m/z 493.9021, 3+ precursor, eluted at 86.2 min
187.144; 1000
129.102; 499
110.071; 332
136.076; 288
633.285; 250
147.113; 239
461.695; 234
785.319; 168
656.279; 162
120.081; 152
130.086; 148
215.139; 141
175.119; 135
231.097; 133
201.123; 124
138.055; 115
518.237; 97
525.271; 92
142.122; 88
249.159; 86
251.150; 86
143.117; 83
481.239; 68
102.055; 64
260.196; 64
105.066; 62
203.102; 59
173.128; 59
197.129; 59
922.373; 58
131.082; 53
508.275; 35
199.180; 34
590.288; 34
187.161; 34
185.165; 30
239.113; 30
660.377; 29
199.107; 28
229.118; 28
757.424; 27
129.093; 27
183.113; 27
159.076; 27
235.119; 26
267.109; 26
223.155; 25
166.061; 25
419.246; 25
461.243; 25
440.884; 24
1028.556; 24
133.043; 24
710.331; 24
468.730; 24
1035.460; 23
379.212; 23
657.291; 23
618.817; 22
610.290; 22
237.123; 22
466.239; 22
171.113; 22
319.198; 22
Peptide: TITELHEYAC[Carbamidomethyl]SR (very high, 99%)
Modified residues: carbamidomethylation on C10
Chemical formula: C62H98N18O22S
Calculated monoisotopic mass: 1478.6824 Da
Residues the ladder does not order: T1-I2, T3-E4, Y8-S11
Assigned peaks:
ion	m/z
immonium E	102.055
immonium H	110.071
immonium C(cam)	133.043
immonium Y	136.076
y1	175.119
a2	187.144
b2-18	197.129
internal TE-28	203.102
b2	215.139
internal LH-28	223.155
internal TE	231.097
internal HE-28	239.113
internal LH	251.150
internal HE	267.109
y7(2+)	461.695
internal TELH	481.239
y8(2+)	518.237
y10(2+)	633.285
y5	656.279
y6	785.319
y7	922.373
y8	1035.460

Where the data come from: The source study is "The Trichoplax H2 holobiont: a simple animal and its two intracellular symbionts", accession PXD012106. Sample species: Trichoplax sp. H2. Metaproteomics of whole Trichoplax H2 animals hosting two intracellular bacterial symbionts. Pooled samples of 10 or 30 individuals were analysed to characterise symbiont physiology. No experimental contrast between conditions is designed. The sample: material: whole animals. Digestion protease: trypsin. The fragmentation method was HCD, and the measurements were made on Q Exactive.